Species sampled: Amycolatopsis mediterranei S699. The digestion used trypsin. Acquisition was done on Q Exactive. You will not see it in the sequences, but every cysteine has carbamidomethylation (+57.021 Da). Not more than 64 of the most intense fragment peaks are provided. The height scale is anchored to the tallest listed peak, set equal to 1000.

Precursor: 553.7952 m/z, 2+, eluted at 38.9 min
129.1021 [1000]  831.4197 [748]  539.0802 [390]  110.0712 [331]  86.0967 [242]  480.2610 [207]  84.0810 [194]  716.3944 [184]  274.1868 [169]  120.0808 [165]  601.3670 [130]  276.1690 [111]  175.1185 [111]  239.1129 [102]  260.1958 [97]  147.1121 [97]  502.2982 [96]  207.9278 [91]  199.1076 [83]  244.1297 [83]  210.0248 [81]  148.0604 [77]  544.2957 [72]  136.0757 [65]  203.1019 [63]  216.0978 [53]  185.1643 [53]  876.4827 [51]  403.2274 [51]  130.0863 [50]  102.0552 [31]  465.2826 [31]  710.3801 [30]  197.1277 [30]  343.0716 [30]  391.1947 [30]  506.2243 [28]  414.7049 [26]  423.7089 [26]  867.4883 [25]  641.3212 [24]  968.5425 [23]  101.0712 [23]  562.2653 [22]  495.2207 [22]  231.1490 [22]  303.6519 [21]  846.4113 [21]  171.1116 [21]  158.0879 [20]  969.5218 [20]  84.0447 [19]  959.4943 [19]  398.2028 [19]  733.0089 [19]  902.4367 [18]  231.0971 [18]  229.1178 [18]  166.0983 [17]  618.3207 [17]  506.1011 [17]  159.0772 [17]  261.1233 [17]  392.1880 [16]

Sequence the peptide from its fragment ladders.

In neutral form, the 2+ precursor at m/z 553.7952 has a mass of 1105.576 Da.

y ions: C-terminus first, starting mass water plus a proton (19.018):
y1 175.1185: +156.1007 = R
y2 274.1868: +99.0683 = V
y3 403.2274: +129.0406 = E
y4 502.2982: +99.0708 = V
y5 601.3670: +99.0688 = V
y6 716.3944: +115.0274 = D
y7 831.4197: +115.0253 = D
Final y -> MH+: 275.16 = maybe F + K; order not shown

b series read N-terminus first; origin at a proton (1.007):
b2 276.1690: +275.1617 = maybe F + K; order not shown
b3 391.1947: +115.0257 = D
b4 506.2243: +115.0296 = D

These singly charged ions give only part of the sequence: <gap 275.1617>DDVVEVR.

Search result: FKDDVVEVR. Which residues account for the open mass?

275.1617 Da is FK, whose residues add up to 275.163.
Total: 1105.577 Da calculated, 1105.576 Da from the precursor.

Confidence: 0.99
Fragment matches: [(175.1185, "y1 +R"), (274.1868, "y2 +V"), (403.2274, "y3 +E"), (502.2982, "y4 +V"), (601.3670, "y5 +V"), (716.3944, "y6 +D"), (831.4197, "y7 +D"), (480.2610, "y8++ +K"), (276.1690, "b2 +FK"), (391.1947, "b3 +D"), (506.2243, "b4 +D"), (84.0447, "imm(E-H2O)"), (84.0810, "imm(K-NH3)"), (102.0552, "imm(E)"), (120.0808, "imm(F)")]